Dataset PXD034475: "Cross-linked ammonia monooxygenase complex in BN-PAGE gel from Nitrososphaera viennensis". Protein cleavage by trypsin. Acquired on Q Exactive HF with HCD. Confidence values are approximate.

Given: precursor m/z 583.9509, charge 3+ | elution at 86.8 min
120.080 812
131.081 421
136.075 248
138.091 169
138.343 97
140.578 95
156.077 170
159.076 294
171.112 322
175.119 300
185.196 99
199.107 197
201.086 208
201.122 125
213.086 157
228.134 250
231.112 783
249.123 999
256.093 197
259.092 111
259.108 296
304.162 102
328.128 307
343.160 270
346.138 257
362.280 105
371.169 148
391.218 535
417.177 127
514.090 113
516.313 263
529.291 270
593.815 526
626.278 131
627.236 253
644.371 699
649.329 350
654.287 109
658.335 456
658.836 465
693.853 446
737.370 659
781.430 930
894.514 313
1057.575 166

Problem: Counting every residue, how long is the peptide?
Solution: 14 residues in total.

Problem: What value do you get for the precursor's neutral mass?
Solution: (m/z − 1.00728) × 3 = 1748.831 Da.

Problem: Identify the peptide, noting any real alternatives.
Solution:
* EFSAEEYIHQVLER (confident, 99%)

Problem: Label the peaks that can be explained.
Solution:
120.08,imm(F)
131.08,int. SA-CO
136.08,imm(Y)
159.08,int. SA
175.12,y1
201.09,int. AE
228.13,int. QV
249.12,a2
259.09,int. EE
259.11,b2-H2O
304.16,y2
346.14,b3-H2O
391.22,y6++
417.18,b4-H2O
516.31,y4
529.29,y8++
593.82,y9++
644.37,y5
649.33,y10-H2O++
658.34,y10++
658.84,y10++ iso1
693.85,y11++
737.37,y12++
781.43,y6
894.51,y7
1057.58,y8

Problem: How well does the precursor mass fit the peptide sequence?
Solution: The error is -3.5 ppm relative to the theoretical m/z of 583.9529.

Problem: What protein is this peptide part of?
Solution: Glutamyl-tRNA(Gln) amidotransferase subunit A (gatA, A0A060HQ21), residues 18 to 31.